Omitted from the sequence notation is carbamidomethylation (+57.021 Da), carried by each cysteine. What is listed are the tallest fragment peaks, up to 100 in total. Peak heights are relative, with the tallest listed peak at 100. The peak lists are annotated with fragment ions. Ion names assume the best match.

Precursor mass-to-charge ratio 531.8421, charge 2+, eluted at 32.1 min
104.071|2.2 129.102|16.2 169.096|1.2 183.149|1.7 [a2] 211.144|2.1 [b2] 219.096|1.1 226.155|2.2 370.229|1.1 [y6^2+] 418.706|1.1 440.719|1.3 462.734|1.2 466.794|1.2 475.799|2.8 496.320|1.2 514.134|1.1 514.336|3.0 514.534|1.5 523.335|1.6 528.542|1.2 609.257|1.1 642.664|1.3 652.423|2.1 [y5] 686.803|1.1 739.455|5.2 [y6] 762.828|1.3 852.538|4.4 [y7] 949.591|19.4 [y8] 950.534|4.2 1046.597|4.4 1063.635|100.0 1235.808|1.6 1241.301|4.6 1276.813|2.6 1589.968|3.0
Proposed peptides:
- LPISHKRVL	99%
Modifications: none
Formula: C49H87N15O11
Theoretical neutral mass: 1061.6709 Da
Error: -1.2 ppm
Backbone bonds with an ion: 4 of 8
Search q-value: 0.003
Source protein: Ubiquitin carboxyl-terminal hydrolase 11 (USP11, P51784)
Location: 488-496
Protein's organism: Homo sapiens

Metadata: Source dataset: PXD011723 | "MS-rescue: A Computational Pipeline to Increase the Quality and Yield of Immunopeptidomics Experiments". Species of origin: Homo sapiens. Take into account that no protease digestion was applied to these peptides. Mass spectrometer: Orbitrap Fusion Lumos.